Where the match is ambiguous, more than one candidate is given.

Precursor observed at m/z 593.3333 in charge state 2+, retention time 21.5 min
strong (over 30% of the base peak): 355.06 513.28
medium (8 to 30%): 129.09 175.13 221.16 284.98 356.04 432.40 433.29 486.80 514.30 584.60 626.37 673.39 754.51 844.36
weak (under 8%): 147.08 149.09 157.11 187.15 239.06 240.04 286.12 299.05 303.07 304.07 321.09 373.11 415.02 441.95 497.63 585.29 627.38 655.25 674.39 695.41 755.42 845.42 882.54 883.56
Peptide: SSEQKLPLQR
How sure: very strong
PTMs: none
Share of listed intensity explained: 37%
Bond coverage: 5 of 9
Organism: Mus musculus
Observed mass: 1184.652 Da
Order not fixed by the main ion series: S1-E3, P7-L8, Q9-R10
Fragment assignments:
  147.08 a2
  175.13 b2 or y1
  303.07 y2
  304.07 b3
  415.02 b4-NH3
  441.95 y7^2
  513.28 y4
  514.30 y4 13C
  584.60 precursor-H2O^2
  626.37 y5
  627.38 y5 13C
  655.25 b6-H2O
  673.39 b6
  674.39 b6 13C
  754.51 y6
  755.42 y6 13C
  882.54 y7
  883.56 b8

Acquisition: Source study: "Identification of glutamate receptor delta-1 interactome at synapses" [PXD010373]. Biological source: Mus musculus. The sample: strain: Swiss; material: brain synaptic membrane fraction; time: postnatal day 15; extract: immunoprecipitation, on-bead tryptic digest. The protein sample was treated with trypsin for digestion. The instrument in this experiment was Orbitrap Fusion Lumos; ions were fragmented by HCD. Fragment m/z values are accurate only to about 0.5.